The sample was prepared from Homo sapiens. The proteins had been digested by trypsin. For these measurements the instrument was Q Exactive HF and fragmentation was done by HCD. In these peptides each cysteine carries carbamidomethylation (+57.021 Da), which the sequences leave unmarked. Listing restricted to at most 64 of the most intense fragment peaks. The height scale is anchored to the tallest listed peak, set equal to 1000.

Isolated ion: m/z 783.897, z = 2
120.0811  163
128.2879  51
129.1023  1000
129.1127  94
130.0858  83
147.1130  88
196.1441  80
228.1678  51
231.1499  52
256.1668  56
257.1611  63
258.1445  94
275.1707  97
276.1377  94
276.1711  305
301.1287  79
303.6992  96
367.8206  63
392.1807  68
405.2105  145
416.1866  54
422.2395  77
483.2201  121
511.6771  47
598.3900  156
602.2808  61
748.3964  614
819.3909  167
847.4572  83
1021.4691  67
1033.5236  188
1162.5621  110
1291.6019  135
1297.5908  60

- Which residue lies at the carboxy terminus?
  K, that is, lysine.

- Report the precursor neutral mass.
  Take the m/z, subtract 1.00728, multiply what remains by 2, and you get 1565.779 Da.

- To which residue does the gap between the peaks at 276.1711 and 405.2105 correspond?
  The step is 129.0394; glutamate (E) has residue mass 129.0426 and matches it.

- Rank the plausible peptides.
  FKEEGEVPASAFQK
How sure: 0.99

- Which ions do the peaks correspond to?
  120.08 → immonium F
129.10 → y1-H2O+
130.09 → y1-NH3+
147.11 → y1+
257.16 → y2-H2O+
258.14 → y2-NH3+
275.17 → y2+
276.17 → b2+
405.21 → b3+
422.24 → y3+
748.40 → y7+
819.39 → b7+
847.46 → y8+
1033.52 → y10+
1162.56 → y11+
1291.60 → y12+

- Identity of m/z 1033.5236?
  m/z 1033.5236 is assigned as y10+, that is, the last 10 residues (GEVPASAFQK), charge 1+.